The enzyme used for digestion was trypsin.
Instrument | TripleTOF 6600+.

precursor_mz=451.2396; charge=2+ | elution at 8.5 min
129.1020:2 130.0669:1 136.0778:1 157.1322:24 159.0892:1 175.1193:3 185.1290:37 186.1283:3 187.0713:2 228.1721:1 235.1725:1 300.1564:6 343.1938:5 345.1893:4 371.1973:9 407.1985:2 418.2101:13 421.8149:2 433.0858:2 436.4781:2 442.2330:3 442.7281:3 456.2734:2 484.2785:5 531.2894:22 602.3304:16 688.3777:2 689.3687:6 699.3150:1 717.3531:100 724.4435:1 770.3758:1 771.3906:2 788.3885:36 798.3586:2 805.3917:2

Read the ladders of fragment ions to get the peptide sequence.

In neutral form, the 2+ precursor at m/z 451.2396 has a mass of 900.465 Da.

The y ladder begins at 19.018 (water plus a proton) and is read from the C-terminus:
y1 175.1193: +156.1015 = R
y3 418.2101: +243.0908 = perhaps D + Q, or E + N, or G + W (order unknown)
y4 531.2894: +113.0793 = L/I
y5 602.3304: +71.0410 = A
y6 717.3531: +115.0227 = D
y7 788.3885: +71.0354 = A
What is left from the last y ion to MH+: 113.08 = L/I

With a proton (1.007) as the starting point, the b ladder from the N-terminus reads:
b2 185.1290: +184.1217 = perhaps A + L/I (order unknown)
b3 300.1564: +115.0274 = D
b4 371.1973: +71.0409 = A
b5 484.2785: +113.0812 = L/I
The last b ion falls 399.18 short of MH+ minus water, which corresponds to a gap (residues unknown)

Sequence with mass gaps: LADAL[gap 243.0908]R. L is written for L/I.

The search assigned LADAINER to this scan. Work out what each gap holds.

243.0908: NE, 243.086 by calculation
The peptide's calculated mass is 900.466 Da.

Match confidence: 99%
Explained peaks: 175.1193 = y1; 418.2101 = y3; 531.2894 = y4; 602.3304 = y5; 717.3531 = y6; 788.3885 = y7; 185.1290 = b2; 300.1564 = b3; 371.1973 = b4; 484.2785 = b5; 770.3758 = y7-H2O; 157.1322 = a2; 442.2330 = prec-H2O++; 442.7281 = prec-NH3++; 187.0713 = internal-AD